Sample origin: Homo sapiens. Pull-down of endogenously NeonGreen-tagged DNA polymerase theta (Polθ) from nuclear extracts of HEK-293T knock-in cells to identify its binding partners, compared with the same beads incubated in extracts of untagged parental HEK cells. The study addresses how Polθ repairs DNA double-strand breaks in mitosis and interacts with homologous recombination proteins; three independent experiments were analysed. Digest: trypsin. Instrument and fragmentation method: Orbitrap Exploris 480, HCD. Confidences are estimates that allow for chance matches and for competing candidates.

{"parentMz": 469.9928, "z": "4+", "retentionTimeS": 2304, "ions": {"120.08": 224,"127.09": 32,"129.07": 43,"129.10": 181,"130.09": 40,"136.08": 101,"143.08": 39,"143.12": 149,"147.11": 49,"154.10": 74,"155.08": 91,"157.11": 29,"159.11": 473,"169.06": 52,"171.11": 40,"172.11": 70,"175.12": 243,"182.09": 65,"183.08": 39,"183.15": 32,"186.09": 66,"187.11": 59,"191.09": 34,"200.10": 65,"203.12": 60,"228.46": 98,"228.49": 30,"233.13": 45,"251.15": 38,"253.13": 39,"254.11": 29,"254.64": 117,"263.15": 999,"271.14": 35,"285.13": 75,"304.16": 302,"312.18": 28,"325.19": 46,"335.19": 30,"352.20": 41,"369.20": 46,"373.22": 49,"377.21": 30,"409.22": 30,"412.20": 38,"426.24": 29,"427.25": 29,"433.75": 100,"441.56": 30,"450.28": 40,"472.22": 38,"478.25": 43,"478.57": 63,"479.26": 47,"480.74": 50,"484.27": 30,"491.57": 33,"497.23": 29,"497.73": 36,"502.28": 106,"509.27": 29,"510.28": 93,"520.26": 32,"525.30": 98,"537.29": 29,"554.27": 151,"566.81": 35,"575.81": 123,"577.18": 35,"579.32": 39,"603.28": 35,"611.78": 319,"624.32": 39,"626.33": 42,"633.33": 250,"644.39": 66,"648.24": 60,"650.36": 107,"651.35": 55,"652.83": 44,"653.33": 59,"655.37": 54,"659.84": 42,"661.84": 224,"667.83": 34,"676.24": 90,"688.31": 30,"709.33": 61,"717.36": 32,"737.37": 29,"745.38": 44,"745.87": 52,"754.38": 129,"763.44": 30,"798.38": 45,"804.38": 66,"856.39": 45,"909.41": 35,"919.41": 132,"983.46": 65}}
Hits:
1. QAAVGQGDFHLLDHRGR - 0.99
Mass error: -1.7 ppm | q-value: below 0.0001 | Protein match: Protein SCO2 homolog, mitochondrial (SCO2, O43819) | Taxon: Homo sapiens
Assignments: y4++ at 263.15, y10++ at 633.33, y1 at 175.12, y11++ at 661.84, Imm-F at 120.08, b11-NH3++ at 554.27, AV-CO internal at 143.12, y13++ at 754.38, y9++ at 575.81, y4-NH3++ at 254.64, y8++ at 502.28, y7++ at 433.75, y4 at 525.30, FH internal at 285.13, a2 at 172.11, GQ internal at 186.09, b2-H2O at 182.09, b2 at 200.10, b8-H2O at 709.33, y11-NH3++ at 653.33, y13-NH3++ at 745.87, HLLD internal at 479.26, b9-H2O at 856.39, y11-H2O++ at 652.83, b4-H2O at 352.20, AV internal at 171.11, y3+++ at 130.09, y10-H2O++ at 624.32, b2-NH3 at 183.08, b3-H2O at 253.13, AA internal at 143.08, HL internal at 251.15, b10-H2O++ M+1 at 497.73, y9-H2O++ at 566.81, b3 at 271.14, b13-H2O++ at 667.83, y12-NH3++ at 717.36, y6++ at 377.21, y8+++ at 335.19, y11+++ at 441.56, b5-H2O at 409.22, b3-NH3 at 254.11, y1-H2O at 157.11, b6-H2O at 537.29, b10-H2O++ at 497.23